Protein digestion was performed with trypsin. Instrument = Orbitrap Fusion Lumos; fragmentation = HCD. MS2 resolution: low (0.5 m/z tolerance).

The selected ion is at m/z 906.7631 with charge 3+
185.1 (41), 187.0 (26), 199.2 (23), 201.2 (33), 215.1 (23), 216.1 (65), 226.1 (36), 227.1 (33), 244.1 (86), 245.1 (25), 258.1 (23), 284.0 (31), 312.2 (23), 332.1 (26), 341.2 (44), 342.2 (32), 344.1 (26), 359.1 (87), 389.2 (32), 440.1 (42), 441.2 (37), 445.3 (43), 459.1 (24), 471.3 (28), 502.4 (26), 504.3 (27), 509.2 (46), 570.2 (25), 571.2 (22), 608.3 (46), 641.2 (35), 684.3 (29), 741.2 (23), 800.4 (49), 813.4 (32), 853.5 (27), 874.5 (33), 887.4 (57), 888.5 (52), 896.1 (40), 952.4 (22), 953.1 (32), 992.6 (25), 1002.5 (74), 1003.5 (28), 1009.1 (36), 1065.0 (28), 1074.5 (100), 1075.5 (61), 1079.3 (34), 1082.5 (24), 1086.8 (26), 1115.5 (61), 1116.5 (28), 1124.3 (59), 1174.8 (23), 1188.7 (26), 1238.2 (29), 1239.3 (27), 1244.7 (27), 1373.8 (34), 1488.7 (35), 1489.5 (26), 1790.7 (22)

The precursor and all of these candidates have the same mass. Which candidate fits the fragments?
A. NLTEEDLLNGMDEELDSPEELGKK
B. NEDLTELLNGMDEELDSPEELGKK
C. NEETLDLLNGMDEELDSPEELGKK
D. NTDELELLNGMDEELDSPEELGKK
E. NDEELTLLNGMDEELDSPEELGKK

NEDLTELLNGMDEELDSPEELGKK, choice B.

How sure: near certain, 99%
Assignments:
| m/z | ion |
|---|---|
| 216.1 | a2 |
| 244.1 | b2 |
| 258.1 | y2-NH3 |
| 332.1 | y3 |
| 359.1 | b3 |
| 445.3 | y4 |
| 684.3 | b6-H2O |
| 800.4 | y7 |
| 887.4 | y8 |
| 896.1 | y16++ |
| 952.4 | y17++ |
| 1002.5 | y9 |
| 1003.5 | y9 isotope |
| 1009.1 | y18++ |
| 1082.5 | b10-NH3 |
| 1115.5 | y10 |
| 1116.5 | y10 isotope |
| 1124.3 | y20++ |
| 1238.2 | y22++ |
| 1244.7 | y11 |
| 1373.8 | y12 |
| 1488.7 | y13 |
| 1489.5 | y13 isotope |
| 1790.7 | y16 |